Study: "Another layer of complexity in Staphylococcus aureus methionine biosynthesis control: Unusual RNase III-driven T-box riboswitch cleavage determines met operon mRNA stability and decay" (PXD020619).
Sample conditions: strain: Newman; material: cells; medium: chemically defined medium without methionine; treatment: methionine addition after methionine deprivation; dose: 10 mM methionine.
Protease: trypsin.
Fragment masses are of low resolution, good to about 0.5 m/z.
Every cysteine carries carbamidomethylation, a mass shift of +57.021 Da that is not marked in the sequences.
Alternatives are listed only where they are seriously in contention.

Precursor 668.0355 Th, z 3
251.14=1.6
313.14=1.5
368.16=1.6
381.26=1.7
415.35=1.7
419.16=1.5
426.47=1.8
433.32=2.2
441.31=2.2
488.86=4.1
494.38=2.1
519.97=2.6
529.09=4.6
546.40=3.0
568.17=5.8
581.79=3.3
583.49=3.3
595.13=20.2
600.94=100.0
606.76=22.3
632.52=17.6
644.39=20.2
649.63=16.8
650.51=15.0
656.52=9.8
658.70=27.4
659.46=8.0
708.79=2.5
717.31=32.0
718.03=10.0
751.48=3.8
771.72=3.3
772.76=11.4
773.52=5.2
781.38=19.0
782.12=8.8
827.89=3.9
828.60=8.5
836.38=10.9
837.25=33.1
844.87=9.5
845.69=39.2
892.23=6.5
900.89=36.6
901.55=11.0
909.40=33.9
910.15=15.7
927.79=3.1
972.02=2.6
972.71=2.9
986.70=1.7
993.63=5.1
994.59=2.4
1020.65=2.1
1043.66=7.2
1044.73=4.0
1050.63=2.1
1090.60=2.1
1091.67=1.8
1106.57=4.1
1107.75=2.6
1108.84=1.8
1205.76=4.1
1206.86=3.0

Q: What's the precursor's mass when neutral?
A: Subtract 1.00728 from the m/z and multiply the result by 3: 2001.085 Da.

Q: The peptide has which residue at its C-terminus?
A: R, that is, arginine.

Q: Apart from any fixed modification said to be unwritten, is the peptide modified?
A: Yes, the peptide is modified: a heavy SILAC label on K11, a heavy SILAC label on K13 and a heavy SILAC label on R17.

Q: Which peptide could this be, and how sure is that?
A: ALQQQGLTADK[Label:13C(6)15N(2)]YK[Label:13C(6)15N(2)]ENLR[Label:13C(6)15N(4)]
Confidence: confident, 99%

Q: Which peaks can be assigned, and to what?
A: b3 313.14, b4 441.31, y7²⁺ 488.86, y8²⁺ 546.40, y15³⁺ or b16³⁺ 606.76, y10²⁺ 632.52, y16³⁺ 644.39, y12²⁺ 717.31, y13-H2O²⁺ or y13-NH3²⁺ 772.76, y13²⁺ 781.38, y14-H2O²⁺ 836.38, y14²⁺ 845.69, y15²⁺ or b16²⁺ 909.40